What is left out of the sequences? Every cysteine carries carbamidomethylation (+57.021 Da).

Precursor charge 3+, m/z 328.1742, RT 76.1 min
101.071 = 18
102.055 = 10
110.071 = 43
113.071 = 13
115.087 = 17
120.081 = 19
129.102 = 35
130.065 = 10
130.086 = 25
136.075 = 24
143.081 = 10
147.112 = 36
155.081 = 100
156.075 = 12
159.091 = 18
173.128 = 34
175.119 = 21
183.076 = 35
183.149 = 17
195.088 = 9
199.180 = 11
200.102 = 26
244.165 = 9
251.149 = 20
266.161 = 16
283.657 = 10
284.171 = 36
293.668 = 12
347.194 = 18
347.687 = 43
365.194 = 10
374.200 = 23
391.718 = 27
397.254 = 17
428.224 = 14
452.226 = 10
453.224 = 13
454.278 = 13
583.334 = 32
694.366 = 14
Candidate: EAAQWLHK [0.99]
Formula: C45H67N13O12
Error: -2.5 ppm
Intensity explained: 47%
Cleavages seen: 5 of 7
Species: Homo sapiens
Residues whose order the peaks leave open: E1-A2, A3-Q4
Identified fragments:
- 101.071: imm(Q)
- 102.055: a1
- 110.071: imm(H)
- 129.102: y1-H2O
- 130.086: y1-NH3
- 147.112: y1
- 159.091: imm(W)
- 183.076: b2-H2O
- 266.161: y2-H2O
- 283.657: y4-NH3^2
- 284.171: y2
- 347.687: y5-NH3^2
- 391.718: y6^2
- 397.254: y3
- 583.334: y4
- 694.366: y5-NH3

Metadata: Organism of origin: Homo sapiens. Conditions of this sample: material: primary fallopian tube epithelial cells. The digest was prepared with trypsin. The fragmentation method was HCD.